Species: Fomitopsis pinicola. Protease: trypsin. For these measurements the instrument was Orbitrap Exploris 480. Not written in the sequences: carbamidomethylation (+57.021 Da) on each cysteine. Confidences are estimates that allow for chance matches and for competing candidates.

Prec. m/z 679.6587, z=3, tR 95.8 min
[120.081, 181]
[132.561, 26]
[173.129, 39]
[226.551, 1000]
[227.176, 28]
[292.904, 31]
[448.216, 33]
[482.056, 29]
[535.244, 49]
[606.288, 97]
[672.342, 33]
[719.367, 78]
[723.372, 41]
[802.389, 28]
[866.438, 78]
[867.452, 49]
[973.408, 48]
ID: MGDPEDLSGAVVFLASDASR (good, 85%)
Modifications: none; Elemental formula: C86H137N23O32S; Calculated monoisotopic mass: 2035.9521 Da; Precursor mass error: +1.1 ppm; Bond coverage: 7 of 19; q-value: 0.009; From protein: NAD-binding protein (FOMPIDRAFT_159509, S8FL60); Protein positions: 287-306; Residues whose order the peaks leave open: M1-D3, P4-A10, D17-R20
Marked peaks:
imm(F)	120.081
y4	448.216
y5	535.244
y6	606.288
y7	719.367
y8	866.438
y17++	867.452
b10	973.408